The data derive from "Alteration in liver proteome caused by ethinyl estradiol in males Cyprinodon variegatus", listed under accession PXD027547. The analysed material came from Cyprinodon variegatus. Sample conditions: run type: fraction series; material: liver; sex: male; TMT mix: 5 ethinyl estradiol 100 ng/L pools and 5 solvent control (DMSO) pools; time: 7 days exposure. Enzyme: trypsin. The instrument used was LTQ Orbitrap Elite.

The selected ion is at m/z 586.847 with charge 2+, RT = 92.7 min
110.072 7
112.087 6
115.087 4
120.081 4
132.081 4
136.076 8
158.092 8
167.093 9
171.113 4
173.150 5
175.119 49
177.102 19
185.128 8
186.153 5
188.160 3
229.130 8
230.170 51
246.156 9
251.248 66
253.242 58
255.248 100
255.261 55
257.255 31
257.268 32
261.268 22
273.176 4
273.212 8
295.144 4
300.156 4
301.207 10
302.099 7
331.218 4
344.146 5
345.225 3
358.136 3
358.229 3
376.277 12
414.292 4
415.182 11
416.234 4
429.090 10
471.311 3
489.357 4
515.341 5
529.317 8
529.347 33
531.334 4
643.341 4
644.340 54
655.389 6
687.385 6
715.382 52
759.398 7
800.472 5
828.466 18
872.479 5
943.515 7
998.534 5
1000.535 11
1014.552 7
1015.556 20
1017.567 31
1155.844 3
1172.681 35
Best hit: [+229.1629]-ALDDAIVAR (prob. 0.99)
Calculated mass: 1171.6764 Da
Matched intensity: 40%
Cleavages seen: 8 of 8
Protein match: 2',3'-cyclic-nucleotide 3'-phosphodiesterase (A0A3Q2DYE9)
Organism: Cyprinodon variegatus
Order taken from the database: none
Annotated peaks: [(112.087, "imm R-NH3"), (158.092, "y1-NH3"), (175.119, "y1"), (229.130, "y2-NH3"), (230.170, "intact tag"), (246.156, "y2"), (273.212, "a1"), (300.156, "internal DAI"), (301.207, "b1"), (302.099, "internal DDA"), (344.146, "internal LDD"), (345.225, "y3"), (414.292, "b2"), (415.182, "internal LDDA"), (529.317, "b3"), (529.347, "y5"), (644.340, "b4"), (687.385, "a5"), (715.382, "b5"), (759.398, "y7"), (800.472, "a6"), (828.466, "b6"), (872.479, "y8"), (1172.681, "precursor")]